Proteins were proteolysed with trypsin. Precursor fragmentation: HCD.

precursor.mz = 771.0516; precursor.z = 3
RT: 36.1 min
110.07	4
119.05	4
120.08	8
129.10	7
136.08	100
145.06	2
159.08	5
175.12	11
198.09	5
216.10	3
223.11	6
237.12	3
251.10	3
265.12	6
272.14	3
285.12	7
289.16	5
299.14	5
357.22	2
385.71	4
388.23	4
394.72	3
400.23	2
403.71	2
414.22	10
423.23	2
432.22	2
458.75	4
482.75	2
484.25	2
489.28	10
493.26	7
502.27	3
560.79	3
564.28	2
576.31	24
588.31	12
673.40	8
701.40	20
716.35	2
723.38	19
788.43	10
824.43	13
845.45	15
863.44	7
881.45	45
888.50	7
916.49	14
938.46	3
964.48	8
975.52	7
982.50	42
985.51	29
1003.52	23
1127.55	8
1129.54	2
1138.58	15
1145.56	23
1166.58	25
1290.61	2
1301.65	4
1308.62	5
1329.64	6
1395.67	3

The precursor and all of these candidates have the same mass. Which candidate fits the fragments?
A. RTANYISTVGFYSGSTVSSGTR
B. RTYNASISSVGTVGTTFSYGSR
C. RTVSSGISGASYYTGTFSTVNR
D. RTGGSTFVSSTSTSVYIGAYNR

Choose C, RTVSSGISGASYYTGTFSTVNR. Ion types: b and y; matched: 3 for A, 2 for B, 25 for C and 3 for D.

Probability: 0.99
Marked peaks:
120.08 F immonium
136.08 Y immonium
145.06 internal SG
159.08 internal AS
175.12 y1
198.09 internal SGA-H2O
216.10 internal SGA
223.11 internal SY-CO
237.12 internal YT-CO
251.10 internal SY
265.12 internal YT
272.14 y2-NH3
289.16 y2
357.22 b3
385.71 b8-H2O++
388.23 y3
394.72 b8++
403.71 y7-H2O++
414.22 b9-H2O++
423.23 b9++
432.22 y8-H2O++
458.75 b10++
482.75 y9-H2O++
489.28 y4
493.26 b11-H2O++
502.27 b11++
564.28 y10-H2O++
576.31 y5
588.31 b6
673.40 a7
701.40 b7
723.38 y6
788.43 b8
824.43 y7
845.45 b9
863.44 y8-H2O
881.45 y8
888.50 a10
916.49 b10
964.48 y9-H2O
975.52 a11
982.50 y9
985.51 b11-H2O
1003.52 b11
1127.55 y10-H2O
1138.58 a12
1145.56 y10
1166.58 b12
1290.61 y11-H2O
1301.65 a13
1308.62 y11
1329.64 b13
1395.67 y12